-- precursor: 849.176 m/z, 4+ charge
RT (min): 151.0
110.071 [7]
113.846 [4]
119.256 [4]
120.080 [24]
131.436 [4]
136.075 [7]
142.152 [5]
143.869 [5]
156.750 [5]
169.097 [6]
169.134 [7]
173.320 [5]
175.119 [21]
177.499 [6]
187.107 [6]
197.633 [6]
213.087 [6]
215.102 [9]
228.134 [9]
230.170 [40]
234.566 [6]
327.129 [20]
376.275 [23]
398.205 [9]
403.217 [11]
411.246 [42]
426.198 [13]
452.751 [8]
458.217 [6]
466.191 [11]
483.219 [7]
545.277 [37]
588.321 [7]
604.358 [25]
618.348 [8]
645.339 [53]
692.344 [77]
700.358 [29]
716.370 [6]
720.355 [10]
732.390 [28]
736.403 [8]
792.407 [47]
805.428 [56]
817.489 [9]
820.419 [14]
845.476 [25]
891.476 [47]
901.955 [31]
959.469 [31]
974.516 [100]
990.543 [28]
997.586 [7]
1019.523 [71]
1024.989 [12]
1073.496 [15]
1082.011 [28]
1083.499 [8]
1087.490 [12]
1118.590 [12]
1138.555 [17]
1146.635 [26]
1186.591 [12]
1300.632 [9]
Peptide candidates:
1. (tmt)-AEDFIVDVINMDYGMEDK(tmt)NPIDHVR - very strong
Mods: a TMT 6/10/11-plex tag on the N-terminus and a TMT 6/10/11-plex tag on K18 | Formula: C143[13C]8H235N35[15N]2O47S2 | Monoisotopic mass: 3392.6787 Da | Share of listed intensity explained: 48% | Backbone bonds with an ion: 14 of 24 | Neutral mass: 3392.675 Da | Order not shown by the fragments: A1-D3, V6-D7, G14-D17, K18-N19, P20-D22, H23-V24
Peak assignments:
* 692.344 = b4
* 1019.523 = b7
* 805.428 = b5
* 411.246 = y3
* 230.170 = intact tag
* 545.277 = b3
* 959.469 = y14(2+)
* 901.955 = y13(2+)
* 1082.011 = y16(2+)
* 604.358 = y8(2+)
* 120.080 = imm(F)
* 175.119 = y1
* 1138.555 = y17(2+)
* 1073.496 = y16-NH3(2+)
* 820.419 = y12(2+)
* 1118.590 = b8
* 1024.989 = y15(2+)
* 215.102 = internal-VD
* 228.134 = internal-IN
* 736.403 = y6
* 136.075 = imm(Y)
* 110.071 = imm(H)
* 187.107 = internal-VD-CO

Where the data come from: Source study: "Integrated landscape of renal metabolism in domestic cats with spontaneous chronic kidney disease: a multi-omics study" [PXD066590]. Sample: Felis catus. Conditions of this sample: material: kidney cortex. The proteins had been digested by trypsin. What were the spectra measured on? Orbitrap Fusion Lumos.